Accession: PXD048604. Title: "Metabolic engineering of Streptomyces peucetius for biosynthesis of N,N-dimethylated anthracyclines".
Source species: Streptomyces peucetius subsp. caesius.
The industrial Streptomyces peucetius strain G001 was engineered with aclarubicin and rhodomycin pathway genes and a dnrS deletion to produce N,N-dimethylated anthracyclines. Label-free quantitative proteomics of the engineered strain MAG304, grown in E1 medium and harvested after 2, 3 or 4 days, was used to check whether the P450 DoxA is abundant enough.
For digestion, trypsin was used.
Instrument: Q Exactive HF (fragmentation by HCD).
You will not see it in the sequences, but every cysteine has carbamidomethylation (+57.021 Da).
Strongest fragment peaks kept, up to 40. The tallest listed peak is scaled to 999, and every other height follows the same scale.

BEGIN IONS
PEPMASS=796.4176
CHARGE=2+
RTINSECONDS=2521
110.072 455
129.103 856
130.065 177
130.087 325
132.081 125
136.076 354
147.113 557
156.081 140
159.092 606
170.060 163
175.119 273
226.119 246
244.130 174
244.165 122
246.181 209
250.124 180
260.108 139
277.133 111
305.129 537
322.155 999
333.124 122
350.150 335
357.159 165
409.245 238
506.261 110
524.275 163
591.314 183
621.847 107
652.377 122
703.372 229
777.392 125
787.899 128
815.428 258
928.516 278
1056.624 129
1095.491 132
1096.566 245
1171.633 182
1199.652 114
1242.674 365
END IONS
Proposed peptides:
  WYADKLYKDYVK (0.99)
Mods: none
Chemical formula: C78H110N16O20
Theoretical neutral mass: 1590.8082 Da
Bond coverage: 9 of 11
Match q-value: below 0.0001
Protein: Small ribosomal subunit protein uS3 (rpsC, A0ABY6ID65)
Location: 22-33
Taxon: Streptomyces peucetius
Observed mass: 1590.821 Da
Fragment ions: 129.103 y1-H2O | 130.087 y1-NH3 | 136.076 imm. Y | 147.113 y1 | 159.092 imm. W | 244.130 int. DK | 246.181 y2 | 322.155 a2 | 350.150 b2 | 409.245 y3 | 506.261 y4-H2O | 524.275 y4 | 621.847 y10++ | 703.372 y11++ | 777.392 b6 | 787.899 precursor-NH3++ | 815.428 y6 | 928.516 y7 | 1171.633 y9 | 1242.674 y10